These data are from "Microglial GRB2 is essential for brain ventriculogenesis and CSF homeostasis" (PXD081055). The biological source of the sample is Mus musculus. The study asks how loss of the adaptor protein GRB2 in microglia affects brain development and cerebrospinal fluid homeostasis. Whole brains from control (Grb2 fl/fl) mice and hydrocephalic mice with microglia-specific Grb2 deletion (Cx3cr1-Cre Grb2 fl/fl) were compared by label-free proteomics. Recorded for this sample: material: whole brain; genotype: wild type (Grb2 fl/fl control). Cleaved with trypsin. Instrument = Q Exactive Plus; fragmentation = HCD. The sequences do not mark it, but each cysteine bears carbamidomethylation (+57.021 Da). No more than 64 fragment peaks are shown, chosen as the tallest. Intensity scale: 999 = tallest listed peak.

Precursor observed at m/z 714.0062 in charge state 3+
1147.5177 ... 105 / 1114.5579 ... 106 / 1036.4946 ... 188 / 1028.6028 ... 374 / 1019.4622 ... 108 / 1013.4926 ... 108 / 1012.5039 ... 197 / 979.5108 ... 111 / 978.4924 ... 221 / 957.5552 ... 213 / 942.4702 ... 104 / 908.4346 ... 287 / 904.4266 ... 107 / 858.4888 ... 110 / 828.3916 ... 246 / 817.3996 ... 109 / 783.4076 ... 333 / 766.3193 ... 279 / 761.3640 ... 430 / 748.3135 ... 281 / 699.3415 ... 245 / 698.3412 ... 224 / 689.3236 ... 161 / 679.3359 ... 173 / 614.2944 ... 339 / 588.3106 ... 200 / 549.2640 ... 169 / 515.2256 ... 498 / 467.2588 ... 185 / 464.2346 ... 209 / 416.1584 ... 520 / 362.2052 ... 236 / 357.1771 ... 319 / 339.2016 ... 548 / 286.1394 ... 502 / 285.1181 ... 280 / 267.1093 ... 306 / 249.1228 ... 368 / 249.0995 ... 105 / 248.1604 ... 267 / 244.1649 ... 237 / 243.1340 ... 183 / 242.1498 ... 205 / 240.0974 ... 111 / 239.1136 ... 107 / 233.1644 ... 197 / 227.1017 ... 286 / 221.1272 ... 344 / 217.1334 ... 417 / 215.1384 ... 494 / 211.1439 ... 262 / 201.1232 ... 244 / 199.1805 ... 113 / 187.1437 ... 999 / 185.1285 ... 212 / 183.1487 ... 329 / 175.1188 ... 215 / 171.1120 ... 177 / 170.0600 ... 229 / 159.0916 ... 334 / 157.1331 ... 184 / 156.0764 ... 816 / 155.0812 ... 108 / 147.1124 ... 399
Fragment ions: 156.0764 -> y1 +H | 285.1181 -> y2 +E | 416.1584 -> y3 +M | 515.2256 -> y4 +V | 614.2944 -> y5 +V | 761.3640 -> y6 +F | 908.4346 -> y7 +F | 1036.4946 -> y8 +Q | 215.1384 -> b2 +TL | 766.3193 -> b7 | 267.1093 -> y2-18 | 1019.4622 -> y8-17 | 1147.5177 -> y9-17 | 679.3359 -> y11-17^2 | 748.3135 -> b7-18 | 187.1437 -> a2 | 339.2016 -> internal PLQ | 467.2588 -> internal PLQQ
Suggested sequence: TLDSDYAPLQQFFVVMEH
Confidence: confident
Other candidates: none close
Modifications: none
Calculated monoisotopic mass: 2138.9983 Da
Mass error: -0.7 ppm
Explained intensity: 40%
Neutral mass: 2138.997 Da
Residues whose order the peaks leave open: T1-L2, D3-A7, P8-Q10